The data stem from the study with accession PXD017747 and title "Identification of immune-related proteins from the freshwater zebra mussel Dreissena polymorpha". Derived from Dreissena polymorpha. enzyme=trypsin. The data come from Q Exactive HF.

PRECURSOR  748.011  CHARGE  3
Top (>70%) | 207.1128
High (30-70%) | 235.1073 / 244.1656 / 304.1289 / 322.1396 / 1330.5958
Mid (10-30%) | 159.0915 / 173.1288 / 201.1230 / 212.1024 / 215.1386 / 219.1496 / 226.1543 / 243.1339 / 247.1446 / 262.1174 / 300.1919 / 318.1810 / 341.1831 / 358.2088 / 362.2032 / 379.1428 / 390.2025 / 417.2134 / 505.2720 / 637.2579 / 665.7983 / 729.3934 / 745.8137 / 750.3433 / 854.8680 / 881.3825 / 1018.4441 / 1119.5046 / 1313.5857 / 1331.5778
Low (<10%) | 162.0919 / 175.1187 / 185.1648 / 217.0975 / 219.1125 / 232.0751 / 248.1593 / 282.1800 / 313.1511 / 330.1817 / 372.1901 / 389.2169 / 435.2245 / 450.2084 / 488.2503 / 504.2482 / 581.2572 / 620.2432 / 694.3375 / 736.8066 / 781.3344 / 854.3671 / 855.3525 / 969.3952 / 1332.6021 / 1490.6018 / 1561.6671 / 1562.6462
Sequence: SFSLVFAC(cam)PNTHMLC(cam)DNTK
Probability: 99%
Not ruled out: -
Elemental formula: C96H148N26O30S3
Calculated monoisotopic mass: 2241.0017 Da
Share of listed intensity explained: 67%
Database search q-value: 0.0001
From protein: Uncharacterized protein (DPMN_059662, A0A9D4HGV9)
Position in protein: 987-1005
Species: Dreissena polymorpha
Peak labels:
  173.13 int SL-28
  201.12 int SL
  207.11 a2
  212.10 int PN
  217.10 b2-18
  219.11 int FA
  219.15 int VF-28
  232.08 int AC(cam)
  235.11 b2
  247.14 int VF
  248.16 y2
  282.18 int SLV-18
  300.19 int SLV
  304.13 b3-18
  313.15 int PNT
  318.18 int VFA
  322.14 b3
  362.20 y3
  379.14 int FAC(cam)
  417.21 b4-18
  435.22 b4
  450.21 int PNTH
  620.24 y5-17
  637.26 y5
  665.80 y11^2
  694.34 int PNTHML
  736.81 y12-18^2
  745.81 y12^2
  750.34 y6
  781.33 y13^2
  854.87 y14^2
  881.38 y7
  1018.44 y8
  1119.50 y9
  1313.59 y11-17
  1330.60 y11
  1490.60 y12
  1561.67 y13